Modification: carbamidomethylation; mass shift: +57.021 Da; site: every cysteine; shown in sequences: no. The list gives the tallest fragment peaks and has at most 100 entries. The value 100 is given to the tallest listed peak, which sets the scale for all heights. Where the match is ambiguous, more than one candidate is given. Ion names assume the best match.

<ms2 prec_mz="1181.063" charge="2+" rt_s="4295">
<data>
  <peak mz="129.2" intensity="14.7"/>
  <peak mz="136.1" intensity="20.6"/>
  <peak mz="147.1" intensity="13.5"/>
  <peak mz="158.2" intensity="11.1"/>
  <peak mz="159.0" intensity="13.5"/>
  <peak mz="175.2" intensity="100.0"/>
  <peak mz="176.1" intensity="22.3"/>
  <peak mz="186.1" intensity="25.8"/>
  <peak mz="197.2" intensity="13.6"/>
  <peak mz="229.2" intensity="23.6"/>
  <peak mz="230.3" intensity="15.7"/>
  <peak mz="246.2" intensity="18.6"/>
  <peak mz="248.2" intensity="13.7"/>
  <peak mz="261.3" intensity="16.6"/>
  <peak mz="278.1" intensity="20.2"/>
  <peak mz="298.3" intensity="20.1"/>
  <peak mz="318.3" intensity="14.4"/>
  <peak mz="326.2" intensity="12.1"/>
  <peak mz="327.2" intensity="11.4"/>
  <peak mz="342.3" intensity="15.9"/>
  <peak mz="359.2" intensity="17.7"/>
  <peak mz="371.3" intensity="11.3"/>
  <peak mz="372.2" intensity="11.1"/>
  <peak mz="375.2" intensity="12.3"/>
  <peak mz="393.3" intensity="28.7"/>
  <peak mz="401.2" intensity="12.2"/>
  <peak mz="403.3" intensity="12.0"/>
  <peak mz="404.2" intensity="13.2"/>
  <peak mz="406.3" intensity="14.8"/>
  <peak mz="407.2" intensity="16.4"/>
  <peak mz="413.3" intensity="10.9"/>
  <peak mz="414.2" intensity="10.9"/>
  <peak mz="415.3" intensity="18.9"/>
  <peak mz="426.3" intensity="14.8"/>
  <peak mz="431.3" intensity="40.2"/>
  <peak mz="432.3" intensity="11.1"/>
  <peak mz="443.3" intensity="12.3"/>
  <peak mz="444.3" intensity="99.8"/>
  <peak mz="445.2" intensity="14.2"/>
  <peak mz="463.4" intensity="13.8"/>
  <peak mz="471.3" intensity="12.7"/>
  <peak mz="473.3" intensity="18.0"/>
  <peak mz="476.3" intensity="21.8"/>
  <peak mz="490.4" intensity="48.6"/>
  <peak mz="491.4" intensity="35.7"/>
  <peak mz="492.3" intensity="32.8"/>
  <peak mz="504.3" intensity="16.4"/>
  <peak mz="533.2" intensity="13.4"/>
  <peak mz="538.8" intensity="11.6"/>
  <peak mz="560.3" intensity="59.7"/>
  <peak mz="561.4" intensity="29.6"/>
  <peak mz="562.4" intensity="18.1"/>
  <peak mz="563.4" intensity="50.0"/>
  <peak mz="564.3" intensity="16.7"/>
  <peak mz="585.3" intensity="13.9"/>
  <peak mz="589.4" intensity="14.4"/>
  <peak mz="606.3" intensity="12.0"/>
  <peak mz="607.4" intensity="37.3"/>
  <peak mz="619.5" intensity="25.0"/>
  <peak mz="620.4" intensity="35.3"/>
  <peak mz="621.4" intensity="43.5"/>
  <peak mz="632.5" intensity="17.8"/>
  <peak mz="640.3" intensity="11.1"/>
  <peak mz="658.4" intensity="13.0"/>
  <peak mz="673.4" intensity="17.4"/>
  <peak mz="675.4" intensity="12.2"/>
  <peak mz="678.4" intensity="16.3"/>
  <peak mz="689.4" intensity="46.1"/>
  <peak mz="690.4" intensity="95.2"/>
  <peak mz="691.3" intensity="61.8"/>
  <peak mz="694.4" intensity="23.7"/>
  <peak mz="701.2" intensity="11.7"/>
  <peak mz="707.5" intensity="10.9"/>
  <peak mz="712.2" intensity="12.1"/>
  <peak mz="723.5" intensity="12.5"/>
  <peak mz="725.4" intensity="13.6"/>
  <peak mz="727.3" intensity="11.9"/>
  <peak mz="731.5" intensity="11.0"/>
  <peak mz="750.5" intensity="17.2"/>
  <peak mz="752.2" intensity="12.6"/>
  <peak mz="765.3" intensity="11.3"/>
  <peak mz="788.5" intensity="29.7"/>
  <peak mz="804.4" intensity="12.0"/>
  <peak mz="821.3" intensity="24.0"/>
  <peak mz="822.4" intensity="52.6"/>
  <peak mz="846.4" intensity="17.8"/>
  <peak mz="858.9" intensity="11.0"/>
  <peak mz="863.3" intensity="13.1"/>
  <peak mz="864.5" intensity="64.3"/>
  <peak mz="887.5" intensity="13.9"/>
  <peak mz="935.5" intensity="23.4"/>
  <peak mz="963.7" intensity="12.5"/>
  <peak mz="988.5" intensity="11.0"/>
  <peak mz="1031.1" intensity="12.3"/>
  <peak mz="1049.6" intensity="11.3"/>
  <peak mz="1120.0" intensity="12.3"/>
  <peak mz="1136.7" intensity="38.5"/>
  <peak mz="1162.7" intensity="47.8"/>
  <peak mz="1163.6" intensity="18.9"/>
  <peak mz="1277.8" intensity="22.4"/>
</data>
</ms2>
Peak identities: 147.1 (y1 +K), 248.2 (y2 +T), 444.3 (y4 +PV), 607.4 (y5 +Y), 694.4 (y6 +S), 864.5 (y8 +GL), 963.7 (y9 +V), 1277.8 (y13), 186.1 (b2 +GQ), 463.4 (b4 +YN), 426.3 (y4-18), 589.4 (y5-18), 846.4 (b7-18), 158.2 (a2), 136.1 (imm(Y)), 159.0 (imm(W))
Best candidate: GQYNWNTGYGGAEVGLSYPVTK
Estimated confidence: near certain, 99%
Alternative assignments: none found
Molecular formula: C107H153N27O34
Calculated mass: 2360.1073 Da
Intensity explained: 18%
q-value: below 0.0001

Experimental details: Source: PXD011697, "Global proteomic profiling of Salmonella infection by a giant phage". Source species: Salmonella phage SPN3US. Sample conditions: material: cells; medium: M9CA medium with glucose. Proteins were subjected to digestion with trypsin. For these measurements the instrument was Orbitrap Fusion Lumos. The fragment scans are low resolution (about ±0.5 m/z).